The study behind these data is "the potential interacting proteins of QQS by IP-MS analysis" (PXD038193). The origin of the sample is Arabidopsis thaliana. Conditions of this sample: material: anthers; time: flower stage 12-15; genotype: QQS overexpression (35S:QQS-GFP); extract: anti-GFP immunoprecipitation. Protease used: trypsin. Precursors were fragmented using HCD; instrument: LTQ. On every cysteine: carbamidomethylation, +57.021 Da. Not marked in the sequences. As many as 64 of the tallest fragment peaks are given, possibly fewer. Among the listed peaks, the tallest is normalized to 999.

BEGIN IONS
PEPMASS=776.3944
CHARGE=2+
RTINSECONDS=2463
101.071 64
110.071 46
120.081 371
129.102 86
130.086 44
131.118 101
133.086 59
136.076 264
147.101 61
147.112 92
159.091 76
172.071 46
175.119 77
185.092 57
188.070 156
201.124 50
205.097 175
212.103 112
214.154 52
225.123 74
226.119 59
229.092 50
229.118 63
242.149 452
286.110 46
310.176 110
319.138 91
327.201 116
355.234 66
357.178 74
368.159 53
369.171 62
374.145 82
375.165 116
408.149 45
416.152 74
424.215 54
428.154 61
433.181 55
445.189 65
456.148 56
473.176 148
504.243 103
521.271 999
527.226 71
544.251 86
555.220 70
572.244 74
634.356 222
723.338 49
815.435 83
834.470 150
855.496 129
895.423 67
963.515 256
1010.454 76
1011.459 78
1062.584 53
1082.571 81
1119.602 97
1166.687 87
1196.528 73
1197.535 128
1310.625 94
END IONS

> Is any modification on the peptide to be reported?
The answer is no.

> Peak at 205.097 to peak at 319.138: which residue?
They sit 114.041 apart, and that matches asparagine (N) (residue mass 114.043).

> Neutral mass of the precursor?
M = (m/z − 1.00728) × 2 = 1550.774 Da.

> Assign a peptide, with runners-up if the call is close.
FGNNGVESILPNYK
Estimated confidence: 99%

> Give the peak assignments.
ion	m/z
y1	147.112
y2	310.176
y3	424.215
y4	521.271
y5	634.356
y7	834.470
y8	963.515
y9	1062.584
y10	1119.602
b2	205.097
b3	319.138
b4	433.181
y1-H2O	129.102
y1-NH3	130.086
y4-NH3	504.243
b4-NH3	416.152
b5-NH3	473.176
b6-NH3	572.244
internal GN	172.071
internal SI	201.124
internal PN	212.103
internal NN	229.092
internal VE	229.118
internal PNY	375.165
immonium F	120.081
immonium Y	136.076

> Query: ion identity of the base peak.
The signal at m/z 521.271 is annotated y4: the last 4 residues (PNYK), charge 1+.

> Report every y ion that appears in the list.
y1, y2, y3, y4, y5, y7, y8, y9 and y10.

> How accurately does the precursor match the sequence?
The mass error is +0.9 ppm, as the calculated m/z is 776.3937.

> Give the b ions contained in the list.
b2, b3 and b4.